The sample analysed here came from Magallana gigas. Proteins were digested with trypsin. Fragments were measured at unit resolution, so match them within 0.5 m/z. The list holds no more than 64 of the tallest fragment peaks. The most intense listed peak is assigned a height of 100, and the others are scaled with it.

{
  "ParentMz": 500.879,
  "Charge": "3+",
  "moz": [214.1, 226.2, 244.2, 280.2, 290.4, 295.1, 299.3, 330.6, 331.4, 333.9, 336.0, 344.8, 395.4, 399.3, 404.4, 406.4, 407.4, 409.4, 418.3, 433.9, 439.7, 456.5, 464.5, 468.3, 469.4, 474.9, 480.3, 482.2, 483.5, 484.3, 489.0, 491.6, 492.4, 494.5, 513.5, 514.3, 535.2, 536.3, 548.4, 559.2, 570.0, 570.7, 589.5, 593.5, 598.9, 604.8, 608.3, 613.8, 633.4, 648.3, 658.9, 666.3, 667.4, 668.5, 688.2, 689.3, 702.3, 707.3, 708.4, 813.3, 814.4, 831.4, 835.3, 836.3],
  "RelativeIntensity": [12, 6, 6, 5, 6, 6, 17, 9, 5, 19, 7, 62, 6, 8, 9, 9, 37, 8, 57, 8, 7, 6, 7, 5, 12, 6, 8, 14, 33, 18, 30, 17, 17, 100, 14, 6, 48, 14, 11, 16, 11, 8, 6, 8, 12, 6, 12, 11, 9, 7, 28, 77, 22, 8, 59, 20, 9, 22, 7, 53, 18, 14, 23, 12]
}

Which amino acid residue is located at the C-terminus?
K, that is, lysine.

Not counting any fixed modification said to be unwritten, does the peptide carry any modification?
Yes, specifically carbamidomethylation on C4.

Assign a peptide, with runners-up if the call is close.
HFNC(+57.02)EFMETSAK, firm, 99%

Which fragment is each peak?
y5 (535.2), y6 +M (666.3), y6^2 (333.9), y7 +F (813.3), y7^2 (407.4), b3 +HFN (399.3), b4 +C(+57.02) (559.2), b4^2 (280.2), b5 +E (688.2), b5^2 (344.8), b6 +F (835.3), b6^2 (418.3), b7^2 +M (483.5), b8^2 +E (548.4), b9^2 +T (598.9), y6-H2O (648.3), b10-H2O^2 (633.4), y5 13C (536.3), y6 13C (667.4), b5 13C (689.3), y7 13C (814.4), b6 13C (836.3)

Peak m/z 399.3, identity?
The signal at m/z 399.3 corresponds to b3, namely the first 3 residues (HFN), charge 1+.

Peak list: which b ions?
b3, b4, b5, b6, b7, b8 and b9.

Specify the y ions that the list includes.
y5, y6 and y7.

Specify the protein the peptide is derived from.
small monomeric GTPase (A0A8W8LJN0), residues 142 to 153; the same sequence is also encoded elsewhere (other genes: 6).